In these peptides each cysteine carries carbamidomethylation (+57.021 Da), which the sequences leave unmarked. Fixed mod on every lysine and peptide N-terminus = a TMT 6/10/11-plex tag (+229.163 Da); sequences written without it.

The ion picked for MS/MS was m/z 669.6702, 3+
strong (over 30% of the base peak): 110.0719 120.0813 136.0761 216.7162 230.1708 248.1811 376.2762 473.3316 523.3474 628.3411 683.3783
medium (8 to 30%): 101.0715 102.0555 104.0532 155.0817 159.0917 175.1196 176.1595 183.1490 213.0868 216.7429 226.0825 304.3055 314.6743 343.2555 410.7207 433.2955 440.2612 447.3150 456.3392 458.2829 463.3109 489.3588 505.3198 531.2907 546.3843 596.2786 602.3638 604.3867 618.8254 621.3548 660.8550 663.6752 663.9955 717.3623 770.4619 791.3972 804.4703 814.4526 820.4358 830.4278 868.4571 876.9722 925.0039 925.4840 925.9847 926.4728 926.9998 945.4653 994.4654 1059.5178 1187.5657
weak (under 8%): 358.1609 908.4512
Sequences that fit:
1. WWDLDNQHCFK [0.99]
Monoisotopic mass: 2005.9874 Da; Precursor mass error: +0.7 ppm; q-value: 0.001
Peaks accounted for:
* 101.0715 = immonium Q
* 110.0719 = immonium H
* 120.0813 = immonium F
* 159.0917 = immonium W
* 230.1708 = cleaved tag
* 376.2762 = y1
* 410.7207 = y4++
* 523.3474 = y2
* 663.6752 = precursor-H2O+++
* 663.9955 = precursor-NH3+++
* 683.3783 = y3
* 717.3623 = b3
* 820.4358 = y4
* 830.4278 = b4
* 945.4653 = b5
* 1059.5178 = b6
* 1187.5657 = b7

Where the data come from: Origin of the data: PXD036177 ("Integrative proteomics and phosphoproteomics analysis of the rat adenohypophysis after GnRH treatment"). Material from Rattus norvegicus was analysed. Conditions of this sample: material: adenohypophysis; multiplexed conditions: negative control and GnRH (gonadorelin) treated. Peptides were produced with trypsin as the protease. Measured on Q Exactive HF (HCD).